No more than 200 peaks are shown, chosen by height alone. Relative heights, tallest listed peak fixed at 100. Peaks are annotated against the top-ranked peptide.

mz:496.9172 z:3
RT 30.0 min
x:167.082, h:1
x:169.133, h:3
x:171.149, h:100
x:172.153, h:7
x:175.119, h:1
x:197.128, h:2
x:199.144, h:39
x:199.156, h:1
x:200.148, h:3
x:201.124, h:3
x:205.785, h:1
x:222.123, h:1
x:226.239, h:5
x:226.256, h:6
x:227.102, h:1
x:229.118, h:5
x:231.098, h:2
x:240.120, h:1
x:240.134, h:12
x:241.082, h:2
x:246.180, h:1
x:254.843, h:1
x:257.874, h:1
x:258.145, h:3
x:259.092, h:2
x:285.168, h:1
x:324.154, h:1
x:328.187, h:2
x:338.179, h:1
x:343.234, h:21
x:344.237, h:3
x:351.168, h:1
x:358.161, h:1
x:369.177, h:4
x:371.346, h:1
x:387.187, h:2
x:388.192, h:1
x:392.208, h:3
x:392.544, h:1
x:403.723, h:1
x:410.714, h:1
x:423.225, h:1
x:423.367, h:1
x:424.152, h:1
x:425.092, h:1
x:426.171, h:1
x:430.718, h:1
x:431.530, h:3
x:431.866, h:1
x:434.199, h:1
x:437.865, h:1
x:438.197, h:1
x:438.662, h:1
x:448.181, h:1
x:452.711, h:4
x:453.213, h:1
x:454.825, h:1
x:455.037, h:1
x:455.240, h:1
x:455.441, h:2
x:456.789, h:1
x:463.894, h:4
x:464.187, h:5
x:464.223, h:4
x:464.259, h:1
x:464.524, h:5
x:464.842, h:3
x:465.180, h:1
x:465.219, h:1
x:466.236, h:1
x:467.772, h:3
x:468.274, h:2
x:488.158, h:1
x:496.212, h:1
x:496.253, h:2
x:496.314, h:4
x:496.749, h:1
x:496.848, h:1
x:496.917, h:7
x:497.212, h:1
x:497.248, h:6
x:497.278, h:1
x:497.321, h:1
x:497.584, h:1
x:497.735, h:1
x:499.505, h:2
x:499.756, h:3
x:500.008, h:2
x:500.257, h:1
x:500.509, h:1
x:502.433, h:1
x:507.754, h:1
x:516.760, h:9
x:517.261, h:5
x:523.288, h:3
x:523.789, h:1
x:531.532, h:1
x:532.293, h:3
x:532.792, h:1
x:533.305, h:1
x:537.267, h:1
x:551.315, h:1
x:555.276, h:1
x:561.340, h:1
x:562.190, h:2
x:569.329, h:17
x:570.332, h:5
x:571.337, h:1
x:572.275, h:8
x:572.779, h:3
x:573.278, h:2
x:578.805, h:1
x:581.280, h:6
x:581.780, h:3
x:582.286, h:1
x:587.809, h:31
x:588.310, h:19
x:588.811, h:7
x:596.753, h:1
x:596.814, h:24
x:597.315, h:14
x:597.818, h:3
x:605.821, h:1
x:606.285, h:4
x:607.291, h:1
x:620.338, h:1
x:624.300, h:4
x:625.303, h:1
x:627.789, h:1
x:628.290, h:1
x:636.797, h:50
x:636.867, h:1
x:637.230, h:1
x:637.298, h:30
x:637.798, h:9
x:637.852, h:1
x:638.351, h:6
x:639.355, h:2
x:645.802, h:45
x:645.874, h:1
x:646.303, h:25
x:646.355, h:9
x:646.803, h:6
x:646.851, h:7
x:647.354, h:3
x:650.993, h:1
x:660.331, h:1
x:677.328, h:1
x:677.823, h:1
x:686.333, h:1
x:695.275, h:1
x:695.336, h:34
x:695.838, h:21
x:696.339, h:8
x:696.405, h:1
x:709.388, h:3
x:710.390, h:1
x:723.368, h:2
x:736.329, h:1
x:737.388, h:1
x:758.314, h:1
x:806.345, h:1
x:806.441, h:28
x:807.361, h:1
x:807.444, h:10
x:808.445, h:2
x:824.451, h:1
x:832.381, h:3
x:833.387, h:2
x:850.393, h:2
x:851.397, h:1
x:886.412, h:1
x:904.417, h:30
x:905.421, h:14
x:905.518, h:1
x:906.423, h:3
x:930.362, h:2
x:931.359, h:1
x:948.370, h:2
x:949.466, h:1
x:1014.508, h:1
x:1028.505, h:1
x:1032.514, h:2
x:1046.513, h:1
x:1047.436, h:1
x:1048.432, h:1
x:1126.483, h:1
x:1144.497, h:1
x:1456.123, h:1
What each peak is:
| m/z | ion |
|---|---|
| 246.180 | y2 |
| 343.234 | y3 |
| 569.329 | y5 |
| 285.168 | y5^2 |
| 736.329 | y6 |
| 807.361 | y7 |
| 904.417 | y8 |
| 452.711 | y8^2 |
| 1032.514 | y9 |
| 516.760 | y9^2 |
| 581.280 | y10^2 |
| 645.802 | y11^2 |
| 695.336 | y12^2 |
| 463.894 | y12^3 |
| 199.144 | b2 |
| 328.187 | b3 |
| 551.315 | y5-H2O |
| 638.351 | y6-H3PO4 |
| 709.388 | y7-H3PO4 |
| 806.441 | y8-H3PO4 |
| 886.412 | y8-H2O |
| 403.723 | y8-H3PO4^2 |
| 1014.508 | y9-H2O |
| 467.772 | y9-H3PO4^2 |
| 507.754 | y9-H2O^2 |
| 532.293 | y10-H3PO4^2 |
| 572.275 | y10-H2O^2 |
| 596.814 | y11-H3PO4^2 |
| 636.797 | y11-H2O^2 |
| 686.333 | y12-H2O^2 |
| 171.149 | a2 |
| 464.259 | precursor-H3PO4^3 |
| 496.917 | precursor^3 |
| 169.133 | int PV-CO |
| 197.128 | int PV |
| 201.124 | int VE-CO |
| 227.102 | int PE |
| 229.118 | int VE |
| 231.098 | int EE-CO |
| 240.134 | int EK-H2O |
| 241.082 | int EE-H2O |
| 258.145 | int EK |
| 259.092 | int EE |
| 324.154 | int PEP |
| 358.161 | int VEE |
| 369.177 | int EEK-H2O |
| 387.187 | int EEK |
| 423.225 | int PEPV |
| 464.187 | int KPAS(ph) |
| 562.190 | int PAS(ph)PE |
| 172.153 | a2 M+1 |
| 200.148 | b2 M+1 |
| 344.237 | y3 M+1 |
| 388.192 | int EEK M+1 |
| 453.213 | y8^2 M+1 |
| 468.274 | y9-H3PO4^2 M+1 |
| 497.248 | precursor^3 M+1 |
| 497.584 | precursor^3 M+2 |
| 517.261 | y9^2 M+1 |
| 532.792 | y10-H3PO4^2 M+1 |
| 570.332 | y5 M+1 |
| 571.337 | y5 M+2 |
| 572.779 | y10-H2O^2 M+1 |
| 573.278 | y10-H2O^2 M+2 |
| 581.780 | y10^2 M+1 |
| 582.286 | y10^2 M+2 |
| 597.315 | y11-H3PO4^2 M+1 |
| 597.818 | y11-H3PO4^2 M+2 |
| 637.298 | y11-H2O^2 M+1 |
| 637.798 | y11-H2O^2 M+2 |
| 639.355 | y6-H3PO4 M+1 |
| 646.303 | y11^2 M+1 |
| 646.803 | y11^2 M+2 |
| 695.838 | y12^2 M+1 |
| 696.339 | y12^2 M+2 |
| 710.390 | y7-H3PO4 M+1 |
| 807.444 | y8-H3PO4 M+1 |
| 808.445 | y8-H3PO4 M+2 |
| 905.421 | y8 M+1 |
| 906.423 | y8 M+2 |
Peptide: VVEEKPAS(ph)PEPVK (very high)
Mods: phosphorylation on S8 | Matched intensity: 76% | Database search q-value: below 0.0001

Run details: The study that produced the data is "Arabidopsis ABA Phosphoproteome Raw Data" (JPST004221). The sample was taken from Arabidopsis thaliana. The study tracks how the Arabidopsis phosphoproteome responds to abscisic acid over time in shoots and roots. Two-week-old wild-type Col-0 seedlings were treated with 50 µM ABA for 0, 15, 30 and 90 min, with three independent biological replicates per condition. Experimental condition: strain: Col-0; genotype: wild type; material: shoot; treatment: abscisic acid (ABA); dose: 50 µM; time: 90 min; extract: phosphopeptide enrichment (HAMMOC). The digestion used trypsin. Spectra were recorded on Q Exactive using HCD fragmentation.